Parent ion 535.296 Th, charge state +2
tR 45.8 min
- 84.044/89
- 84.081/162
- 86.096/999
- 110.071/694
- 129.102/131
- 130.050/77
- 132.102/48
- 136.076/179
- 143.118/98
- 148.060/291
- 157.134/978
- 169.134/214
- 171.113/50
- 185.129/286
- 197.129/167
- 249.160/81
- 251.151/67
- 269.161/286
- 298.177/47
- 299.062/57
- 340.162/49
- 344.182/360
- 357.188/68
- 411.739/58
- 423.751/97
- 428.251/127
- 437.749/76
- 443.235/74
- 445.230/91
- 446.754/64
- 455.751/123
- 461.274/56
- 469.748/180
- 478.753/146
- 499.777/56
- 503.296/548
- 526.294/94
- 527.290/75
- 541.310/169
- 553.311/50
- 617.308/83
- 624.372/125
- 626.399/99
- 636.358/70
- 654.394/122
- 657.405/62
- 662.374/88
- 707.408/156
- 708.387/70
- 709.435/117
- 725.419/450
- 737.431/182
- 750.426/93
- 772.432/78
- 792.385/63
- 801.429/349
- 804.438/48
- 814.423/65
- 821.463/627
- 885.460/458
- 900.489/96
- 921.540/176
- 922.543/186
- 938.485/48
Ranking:
#1 AIAERLM[Oxidation]HL (99%)
Modifications: oxidation on M7
Monoisotopic mass: 1068.5750 Da
Intensity explained: 58%
Bond coverage: 7 of 8
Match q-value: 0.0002
Neutral mass: 1068.577 Da
Order not shown by the fragments: E4-R5
Ion assignments: 84.044 immonium E-H2O, 86.096 immonium L/I, 110.071 immonium H, 132.102 y1, 157.134 a2, 185.129 b2, 251.151 y2-H2O, 269.161 y2, 357.188 internal AER, 443.235 y7++, 469.748 b8++, 499.777 y8++, 503.296 precursor-CH4SO++, 526.294 precursor-H2O++, 541.310 b5, 626.399 a6, 654.394 b6, 737.431 b7-CH4SO, 750.426 y6-CH4SO, 801.429 b7, 814.423 y6, 821.463 y7-CH4SO, 885.460 y7, 938.485 b8

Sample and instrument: This sample is of Homo sapiens origin. Conditions of this sample: run type: fraction series; strain: SK-N-MC expressing HLA-A*02:01; material: cells; health: Ewing sarcoma; treatment: interferon gamma; dose: 100 IU/mL; time: 24 h; extract: HLA class I peptides (bb7.2 immunoprecipitation); fraction: 4. Protease digestion: not performed. Peptides were fragmented with HCD and the spectra were recorded on Orbitrap Fusion.